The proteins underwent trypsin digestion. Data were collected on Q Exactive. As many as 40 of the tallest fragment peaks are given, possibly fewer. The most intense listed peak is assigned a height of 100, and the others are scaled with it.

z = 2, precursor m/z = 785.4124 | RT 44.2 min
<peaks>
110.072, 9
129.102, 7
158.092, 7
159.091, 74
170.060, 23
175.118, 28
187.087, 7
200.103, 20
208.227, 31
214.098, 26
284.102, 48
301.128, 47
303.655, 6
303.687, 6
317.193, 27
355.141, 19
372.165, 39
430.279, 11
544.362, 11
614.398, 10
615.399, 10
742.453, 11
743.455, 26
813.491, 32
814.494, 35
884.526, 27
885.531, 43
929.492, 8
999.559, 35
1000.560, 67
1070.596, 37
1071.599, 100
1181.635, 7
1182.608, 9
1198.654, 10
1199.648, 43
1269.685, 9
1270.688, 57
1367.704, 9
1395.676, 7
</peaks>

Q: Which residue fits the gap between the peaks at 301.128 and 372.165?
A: The separation is 71.037, consistent with alanine (A) at residue mass 71.037.

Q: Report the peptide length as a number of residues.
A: It has 15 residues.

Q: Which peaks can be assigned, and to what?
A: y1-NH3 at 158.092 | W immonium at 159.091 | y1 at 175.118 | AQ internal at 200.103 | b2-NH3 at 284.102 | b2 at 301.128 | y3 at 317.193 | b3-NH3 at 355.141 | b3 at 372.165 | y4 at 430.279 | y6 at 614.398 | y7 at 742.453 | y8 at 813.491 | y9 at 884.526 | y10 at 999.559 | y11 at 1070.596 | y12-NH3 at 1181.635 | y12 at 1198.654 | y13 at 1269.685 | a14 at 1367.704 | b14 at 1395.676

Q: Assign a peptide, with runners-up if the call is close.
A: WNAQADAAQALLAAR (prob. 99%)

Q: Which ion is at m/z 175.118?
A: What appears at m/z 175.118 is y1, namely the last residue (R), charge 1+.

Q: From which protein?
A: ClpV1 family T6SS ATPase (WT26_00480, A0A1B4PKX4, Burkholderia cepacia), residues 493 to 507 (other genes whose proteins hold it: 12).

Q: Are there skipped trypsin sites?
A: Zero.